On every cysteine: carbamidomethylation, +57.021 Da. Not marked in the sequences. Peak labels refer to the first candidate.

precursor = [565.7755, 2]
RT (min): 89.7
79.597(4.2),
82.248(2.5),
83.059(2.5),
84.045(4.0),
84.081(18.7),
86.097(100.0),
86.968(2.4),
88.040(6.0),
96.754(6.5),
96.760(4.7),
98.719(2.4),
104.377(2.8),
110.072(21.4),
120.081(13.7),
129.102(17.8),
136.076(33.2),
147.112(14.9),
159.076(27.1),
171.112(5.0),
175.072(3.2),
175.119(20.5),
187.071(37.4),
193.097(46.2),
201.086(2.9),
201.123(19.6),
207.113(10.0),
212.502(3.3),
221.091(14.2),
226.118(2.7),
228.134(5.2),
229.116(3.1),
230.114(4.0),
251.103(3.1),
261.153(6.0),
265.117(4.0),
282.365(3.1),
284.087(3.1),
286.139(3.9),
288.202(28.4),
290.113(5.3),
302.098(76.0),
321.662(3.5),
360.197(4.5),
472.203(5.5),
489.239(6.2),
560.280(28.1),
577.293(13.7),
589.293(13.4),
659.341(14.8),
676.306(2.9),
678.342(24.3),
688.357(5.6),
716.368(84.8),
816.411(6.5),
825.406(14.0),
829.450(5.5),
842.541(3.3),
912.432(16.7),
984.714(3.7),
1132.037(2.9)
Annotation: 175.119 y1; 360.197 y3; 489.239 y4; 560.280 y5; 659.341 y6; 716.368 y7; 829.450 y8; 187.071 b2; 302.098 b3; 472.203 b5; 321.662 y6-NH3(2+); 284.087 b3-H2O; 88.040 a1; 159.076 a2; 171.112 int IG; 201.086 int AE; 201.123 int DI-CO; 228.134 int GVA; 229.116 int DI; 286.139 int DIG; 84.045 immonium E-H2O; 86.097 immonium L/I
Putative peptide: DADIGVAEANR, 99%
PTMs: none
Chemical formula: C45H75N15O19
Calculated monoisotopic mass: 1129.5364 Da
Matched intensity: 55%
Bond coverage: 8 of 10

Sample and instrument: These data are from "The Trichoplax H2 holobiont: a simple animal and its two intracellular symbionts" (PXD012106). The biological material was derived from Trichoplax sp. H2. Sample details: material: whole animals. Protein digestion was performed with trypsin. Instrument: Q Exactive; fragmentation: HCD.